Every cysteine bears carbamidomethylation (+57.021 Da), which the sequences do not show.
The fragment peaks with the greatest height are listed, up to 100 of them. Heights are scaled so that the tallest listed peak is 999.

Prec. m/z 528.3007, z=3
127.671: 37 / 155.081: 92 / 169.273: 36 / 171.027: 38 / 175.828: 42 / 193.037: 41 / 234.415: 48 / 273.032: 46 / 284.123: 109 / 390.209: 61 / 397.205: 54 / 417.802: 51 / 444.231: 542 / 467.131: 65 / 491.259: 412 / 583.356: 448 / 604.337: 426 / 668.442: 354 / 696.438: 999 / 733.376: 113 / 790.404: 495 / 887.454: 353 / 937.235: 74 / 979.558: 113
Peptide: [Acetyl]-VKELALPGELTQSR
P(correct): 90%
Calculated monoisotopic mass: 1581.8726 Da
Error: +4.8 ppm
Share of listed intensity explained: 84%
Marked peaks: 155.081 = int(PG), 284.123 = int(PGE), 390.209 = y3, 397.205 = int(LPGE), 444.231 = y8^2, 491.259 = y4, 583.356 = b5, 604.337 = y5, 696.438 = b6, 733.376 = y6, 790.404 = y7, 887.454 = y8, 979.558 = b9

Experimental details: Source species: Homo sapiens. Fragmentation was carried out by HCD.